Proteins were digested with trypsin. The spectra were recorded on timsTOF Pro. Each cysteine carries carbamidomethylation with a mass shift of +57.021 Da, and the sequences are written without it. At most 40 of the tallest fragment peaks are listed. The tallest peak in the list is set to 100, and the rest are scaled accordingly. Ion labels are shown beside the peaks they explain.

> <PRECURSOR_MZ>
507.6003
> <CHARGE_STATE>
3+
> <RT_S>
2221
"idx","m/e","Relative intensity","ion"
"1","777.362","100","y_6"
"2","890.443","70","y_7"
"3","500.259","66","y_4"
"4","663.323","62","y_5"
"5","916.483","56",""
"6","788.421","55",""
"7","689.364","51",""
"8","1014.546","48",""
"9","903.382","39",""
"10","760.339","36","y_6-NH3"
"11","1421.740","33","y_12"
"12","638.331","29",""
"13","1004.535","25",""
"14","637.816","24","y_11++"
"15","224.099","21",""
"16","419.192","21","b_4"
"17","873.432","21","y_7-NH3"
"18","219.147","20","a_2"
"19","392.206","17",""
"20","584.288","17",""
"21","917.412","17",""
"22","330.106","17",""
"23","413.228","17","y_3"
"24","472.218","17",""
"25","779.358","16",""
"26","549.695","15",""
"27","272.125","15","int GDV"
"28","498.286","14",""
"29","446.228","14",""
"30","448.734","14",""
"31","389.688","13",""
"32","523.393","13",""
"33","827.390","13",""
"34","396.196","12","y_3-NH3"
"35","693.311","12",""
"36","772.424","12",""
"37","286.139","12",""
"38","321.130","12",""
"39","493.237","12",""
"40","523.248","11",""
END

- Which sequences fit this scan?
  VFGDVILNYSTHR
Confidence in the match: near certain, 99%

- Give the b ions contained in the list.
  b4.

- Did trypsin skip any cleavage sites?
  There are none.

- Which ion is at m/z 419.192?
  m/z 419.192 = b_4; the first 4 residues (VFGD), charge 1+.